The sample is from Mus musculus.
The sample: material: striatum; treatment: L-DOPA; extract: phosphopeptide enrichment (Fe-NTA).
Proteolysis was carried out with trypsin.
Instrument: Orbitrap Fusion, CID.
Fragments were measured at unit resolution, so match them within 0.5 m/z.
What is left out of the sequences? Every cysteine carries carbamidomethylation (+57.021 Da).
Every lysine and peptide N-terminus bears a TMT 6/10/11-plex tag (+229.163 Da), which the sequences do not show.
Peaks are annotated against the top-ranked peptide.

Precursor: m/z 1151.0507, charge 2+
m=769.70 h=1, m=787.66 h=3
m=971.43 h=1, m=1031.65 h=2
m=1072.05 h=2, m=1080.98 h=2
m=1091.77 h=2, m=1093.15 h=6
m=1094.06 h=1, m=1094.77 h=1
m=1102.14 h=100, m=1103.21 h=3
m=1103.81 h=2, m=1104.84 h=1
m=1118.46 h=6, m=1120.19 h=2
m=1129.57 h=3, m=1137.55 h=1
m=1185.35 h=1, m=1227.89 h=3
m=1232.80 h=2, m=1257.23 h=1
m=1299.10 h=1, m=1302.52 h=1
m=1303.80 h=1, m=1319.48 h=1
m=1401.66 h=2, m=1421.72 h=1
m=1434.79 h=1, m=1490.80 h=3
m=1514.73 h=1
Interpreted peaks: 787.66: y7 | 1490.80: y13 | 1102.14: precursor-98(2+)
Rank 1: REES[+79.9663]EEGFQIPATITER
Estimated probability: 90%
Other contenders: none
Modified residues: phosphorylation on S4 | Precursor mass error: -0.9 ppm | Matched intensity: 66% | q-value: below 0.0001 | Order not shown by the fragments: R1-S4, E5-I10, P11-R17